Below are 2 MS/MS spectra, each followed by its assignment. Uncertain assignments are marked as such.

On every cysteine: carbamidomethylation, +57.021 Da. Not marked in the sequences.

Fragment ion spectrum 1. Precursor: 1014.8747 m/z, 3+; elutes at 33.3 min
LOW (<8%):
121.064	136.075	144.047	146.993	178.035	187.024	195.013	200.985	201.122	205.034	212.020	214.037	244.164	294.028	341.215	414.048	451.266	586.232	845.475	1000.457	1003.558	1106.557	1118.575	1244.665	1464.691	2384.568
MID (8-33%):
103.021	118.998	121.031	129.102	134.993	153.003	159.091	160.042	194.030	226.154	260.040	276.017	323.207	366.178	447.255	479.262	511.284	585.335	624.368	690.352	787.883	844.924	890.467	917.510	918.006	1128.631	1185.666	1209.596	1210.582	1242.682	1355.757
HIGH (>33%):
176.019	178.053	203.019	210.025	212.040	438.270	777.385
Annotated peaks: [(226.154, "y2-H2O"), (244.164, "y2"), (323.207, "y3-H2O"), (341.215, "y3"), (438.270, "y4"), (585.335, "y5"), (624.368, "b6"), (787.883, "b16^2"), (845.475, "y7"), (917.510, "y18^2"), (918.006, "y18^2 13C"), (1128.631, "y10"), (1185.666, "y11"), (1209.596, "b12"), (1242.682, "y12"), (1355.757, "y13")]
Peptide candidates: {"IPKPSTPPGSSCPPGNILGGPSVFIFPPKP": "90%"}

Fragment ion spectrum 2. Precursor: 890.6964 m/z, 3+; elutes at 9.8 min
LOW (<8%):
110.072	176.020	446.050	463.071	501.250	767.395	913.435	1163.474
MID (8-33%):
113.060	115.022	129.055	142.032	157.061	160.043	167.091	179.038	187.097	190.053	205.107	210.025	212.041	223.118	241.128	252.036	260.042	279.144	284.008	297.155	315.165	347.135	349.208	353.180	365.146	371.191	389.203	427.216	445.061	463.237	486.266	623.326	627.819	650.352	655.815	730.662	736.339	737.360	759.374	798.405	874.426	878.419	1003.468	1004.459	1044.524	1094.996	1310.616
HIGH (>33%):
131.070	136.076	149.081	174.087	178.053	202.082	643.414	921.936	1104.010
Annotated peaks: [(136.076, "immonium Y"), (174.087, "y3^2"), (202.082, "b3")]
Peptide candidates: {"GGSGSGSGGYGGDRSGGYGGDRSGGYGGDR with an M+1 precursor": "35%", "other": "65%"}

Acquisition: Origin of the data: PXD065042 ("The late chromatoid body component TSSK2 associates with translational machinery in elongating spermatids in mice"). Taxon: Mus musculus. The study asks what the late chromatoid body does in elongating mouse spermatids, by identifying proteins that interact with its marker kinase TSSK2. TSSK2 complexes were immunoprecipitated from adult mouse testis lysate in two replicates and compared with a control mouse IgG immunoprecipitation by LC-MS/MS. Testis lysate in 1% Triton X-100; co-IP with anti-TSSK2 or mouse IgG on Protein G Dynabeads; on-bead digestion; nano-LC C18 40 min gradient; Q Exactive HF DDA top-10 HCD; Mascot/Proteome Discoverer search. The sample: strain: C57BL/6; material: testis lysate; treatment: control mouse IgG immunoprecipitation; extract: co-immunoprecipitation on Protein G beads. For digestion, trypsin was used. Spectra were acquired by HCD fragmentation; the instrument was Q Exactive HF.